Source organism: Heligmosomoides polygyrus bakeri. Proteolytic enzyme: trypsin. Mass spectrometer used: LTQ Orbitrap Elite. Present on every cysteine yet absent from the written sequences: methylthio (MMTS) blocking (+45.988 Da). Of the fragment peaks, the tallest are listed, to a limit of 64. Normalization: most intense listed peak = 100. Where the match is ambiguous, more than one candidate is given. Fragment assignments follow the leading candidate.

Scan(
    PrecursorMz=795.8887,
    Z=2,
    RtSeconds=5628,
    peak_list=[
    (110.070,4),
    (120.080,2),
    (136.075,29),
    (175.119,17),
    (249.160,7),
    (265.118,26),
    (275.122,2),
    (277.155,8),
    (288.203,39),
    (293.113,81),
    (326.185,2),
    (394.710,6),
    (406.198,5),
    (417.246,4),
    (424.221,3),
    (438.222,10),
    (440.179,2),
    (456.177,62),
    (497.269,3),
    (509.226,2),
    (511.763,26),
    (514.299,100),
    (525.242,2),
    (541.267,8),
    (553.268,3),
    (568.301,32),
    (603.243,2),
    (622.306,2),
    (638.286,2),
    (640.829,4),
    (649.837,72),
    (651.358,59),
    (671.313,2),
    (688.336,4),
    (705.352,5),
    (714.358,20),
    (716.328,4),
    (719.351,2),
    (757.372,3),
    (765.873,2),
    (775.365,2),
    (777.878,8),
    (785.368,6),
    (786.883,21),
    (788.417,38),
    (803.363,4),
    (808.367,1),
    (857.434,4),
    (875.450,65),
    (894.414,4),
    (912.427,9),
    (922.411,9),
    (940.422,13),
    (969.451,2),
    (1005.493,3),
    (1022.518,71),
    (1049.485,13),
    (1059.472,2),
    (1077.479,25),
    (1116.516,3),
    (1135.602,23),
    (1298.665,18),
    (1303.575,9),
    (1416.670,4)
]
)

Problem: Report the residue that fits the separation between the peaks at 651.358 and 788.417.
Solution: Spacing 137.059 -> histidine (H), residue mass 137.059.

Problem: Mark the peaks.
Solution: y1 (175.119), y2 (288.203), y3 (417.246), y4 (514.299), y5 (651.358), y6 (788.417), y6++ (394.710), y7 (875.450), y8 (1022.518), y8++ (511.763), y9 (1135.602), y9++ (568.301), y10 (1298.665), y10++ (649.837), y11++ (714.358), b2 (293.113), b3 (456.177), b5 (716.328), b6 (803.363), b7 (940.422), b8 (1077.479), b10 (1303.575), b11 (1416.670), y4-NH3 (497.269), y7-H2O (857.434), y8-NH3 (1005.493), y10-H2O++ (640.829), y11-H2O++ (705.352), b7-H2O (922.411), b8-H2O (1059.472), a2 (265.118), a5 (688.336), a6 (775.365), a7 (912.427), a8 (1049.485), precursor-H2O++ (786.883), int YL-CO (249.160), int YL (277.155), int EYL (406.198), int YLF (424.221), int FSHH (509.226), int EYLF (553.268), immonium H (110.070), immonium F (120.080), immonium Y (136.075)

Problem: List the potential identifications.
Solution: YEYLFSHHPELR
Reliability: almost certain, 99%
Runners-up: none in contention

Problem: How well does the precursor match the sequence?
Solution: Taking 795.8886 as the calculated m/z, the error equals +0.1 ppm.

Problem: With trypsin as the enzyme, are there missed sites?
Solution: Zero.